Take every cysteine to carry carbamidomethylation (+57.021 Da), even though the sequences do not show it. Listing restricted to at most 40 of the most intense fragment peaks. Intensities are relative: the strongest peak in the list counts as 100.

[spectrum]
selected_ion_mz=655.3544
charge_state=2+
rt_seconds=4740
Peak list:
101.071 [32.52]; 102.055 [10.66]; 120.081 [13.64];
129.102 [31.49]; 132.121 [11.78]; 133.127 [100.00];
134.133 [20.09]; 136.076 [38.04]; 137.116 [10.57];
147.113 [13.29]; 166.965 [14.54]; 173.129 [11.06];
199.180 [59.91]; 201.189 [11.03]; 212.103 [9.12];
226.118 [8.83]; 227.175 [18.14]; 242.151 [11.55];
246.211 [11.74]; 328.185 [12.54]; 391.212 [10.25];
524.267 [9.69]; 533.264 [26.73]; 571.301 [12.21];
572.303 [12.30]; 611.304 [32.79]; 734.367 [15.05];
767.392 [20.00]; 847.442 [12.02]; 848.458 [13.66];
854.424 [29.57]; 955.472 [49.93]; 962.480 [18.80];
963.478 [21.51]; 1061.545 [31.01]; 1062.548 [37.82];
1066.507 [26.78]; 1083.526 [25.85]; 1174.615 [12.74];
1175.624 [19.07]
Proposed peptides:
1) ILQTSGVSEFTK (confident, 99%)
Mods: none | Monoisotopic mass: 1308.6925 Da | Explained intensity: 51% | Backbone bonds with an ion: 8 of 11 | Protein's organism: Homo sapiens | Neutral mass: 1308.694 Da | Order not fixed by the main ion series: G6-V7, E9-F10
Annotated peaks: 101.071: immonium Q | 102.055: immonium E | 120.081: immonium F | 129.102: y1-H2O | 147.113: y1 | 199.180: a2 | 227.175: b2 | 242.151: internal LQ | 524.267: y4 | 533.264: y10-H2O 2+ | 611.304: y5 | 767.392: y7 | 854.424: y8 | 955.472: y9 | 1062.548: b10 | 1066.507: y10-NH3 | 1083.526: y10

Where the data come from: Organism(s): Homo sapiens. Sample details: material: cultured cells; method: SILAC triplex (light, medium, heavy), Q Exactive HCD DDA; mixed cell types: embryonic stem cells, embryonic stem cell-derived MSC, bone marrow-derived MSC; extract: nuclear protein fraction; fraction: 6. Peptide fragmentation: HCD.